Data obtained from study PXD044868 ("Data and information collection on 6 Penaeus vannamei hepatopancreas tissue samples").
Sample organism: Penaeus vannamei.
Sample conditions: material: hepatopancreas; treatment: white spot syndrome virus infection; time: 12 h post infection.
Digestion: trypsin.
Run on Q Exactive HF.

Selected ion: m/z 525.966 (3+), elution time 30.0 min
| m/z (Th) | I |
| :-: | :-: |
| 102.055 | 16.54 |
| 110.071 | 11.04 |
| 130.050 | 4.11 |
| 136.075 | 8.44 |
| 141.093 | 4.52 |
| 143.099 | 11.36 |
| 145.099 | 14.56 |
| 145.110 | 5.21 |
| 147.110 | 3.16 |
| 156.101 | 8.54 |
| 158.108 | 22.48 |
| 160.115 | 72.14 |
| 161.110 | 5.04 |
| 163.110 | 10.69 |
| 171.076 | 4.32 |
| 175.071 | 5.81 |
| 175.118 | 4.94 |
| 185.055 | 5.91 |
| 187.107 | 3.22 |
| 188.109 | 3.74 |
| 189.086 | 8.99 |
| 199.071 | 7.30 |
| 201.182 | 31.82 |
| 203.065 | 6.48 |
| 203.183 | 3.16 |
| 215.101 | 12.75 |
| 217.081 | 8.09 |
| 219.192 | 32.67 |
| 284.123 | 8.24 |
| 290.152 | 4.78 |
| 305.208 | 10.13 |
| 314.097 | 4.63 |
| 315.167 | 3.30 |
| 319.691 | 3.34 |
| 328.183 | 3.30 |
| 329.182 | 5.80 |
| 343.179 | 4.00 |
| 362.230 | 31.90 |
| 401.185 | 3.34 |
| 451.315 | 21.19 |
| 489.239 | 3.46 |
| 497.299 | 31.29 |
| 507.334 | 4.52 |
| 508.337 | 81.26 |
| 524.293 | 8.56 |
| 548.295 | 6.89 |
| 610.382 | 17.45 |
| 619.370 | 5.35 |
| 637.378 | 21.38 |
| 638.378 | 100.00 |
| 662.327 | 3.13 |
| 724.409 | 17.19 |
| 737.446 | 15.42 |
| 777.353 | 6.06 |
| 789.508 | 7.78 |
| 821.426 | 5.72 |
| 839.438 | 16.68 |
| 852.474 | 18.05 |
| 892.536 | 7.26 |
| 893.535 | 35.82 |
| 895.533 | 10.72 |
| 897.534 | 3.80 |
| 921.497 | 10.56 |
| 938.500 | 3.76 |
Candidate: [iTRAQ8plex]-GYIVDSEGK[iTRAQ8plex] [99%]
Mods: an iTRAQ 8-plex tag on the N-terminus and an iTRAQ 8-plex tag on K9; Molecular formula: C56[13C]14H114N16[15N]2O22; Explained intensity: 56%; Precursor neutral mass: 1574.876 Da; Order not shown by the fragments: Y2-I3
Annotated peaks: y1 +K[iTRAQ8plex] at 451.315 | y2 +G at 508.337 | y3 +E at 637.378 | y4 +S at 724.409 | y5 +D at 839.438 | y6 +V at 938.500 | b1 +[iTRAQ8plex]-G at 362.230 | b3 +YI at 638.378 | b4 +V at 737.446 | b5 +D at 852.474 | y3-H2O at 619.370 | y5-H2O at 821.426 | b6-H2O at 921.497 | a2 at 497.299 | a3 at 610.382 | internal DS-CO at 175.071 | internal DS-H2O at 185.055 | internal VD-CO at 187.107 | internal SE-CO at 189.086 | internal SE-H2O at 199.071 | internal DS at 203.065 | internal VD at 215.101 | internal SE at 217.081 | internal IVD at 328.183 | imm(E) at 102.055 | imm(Y) at 136.075 | intact tag at 305.208